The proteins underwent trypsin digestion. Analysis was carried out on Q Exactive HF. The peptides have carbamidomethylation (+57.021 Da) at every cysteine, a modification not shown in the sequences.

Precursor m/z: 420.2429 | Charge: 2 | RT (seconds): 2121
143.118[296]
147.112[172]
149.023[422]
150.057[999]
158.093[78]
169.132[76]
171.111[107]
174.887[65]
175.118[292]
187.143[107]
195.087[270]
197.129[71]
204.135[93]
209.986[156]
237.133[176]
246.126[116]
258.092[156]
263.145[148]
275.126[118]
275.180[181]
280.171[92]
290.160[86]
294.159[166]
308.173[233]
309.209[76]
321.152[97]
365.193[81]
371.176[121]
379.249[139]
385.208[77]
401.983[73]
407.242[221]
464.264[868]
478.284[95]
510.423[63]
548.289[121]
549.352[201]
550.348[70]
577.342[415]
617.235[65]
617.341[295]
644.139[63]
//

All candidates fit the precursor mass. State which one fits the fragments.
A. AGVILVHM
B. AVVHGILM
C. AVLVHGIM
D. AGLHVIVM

The answer is B, AVVHGILM. Count of matched b and y ions: 1 for A, 6 for B, 4 for C and 2 for D.

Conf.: probable
Explained peaks: y1 (150.057), y2 (263.145), b2 (171.111), b4 (407.242), b5 (464.264), b6 (577.342), b6-H2O²⁺ (280.171), a2 (143.118), a6 (549.352), internal-HG (195.087), internal-VH (237.133), internal-VHG (294.159), internal-HGI (308.173)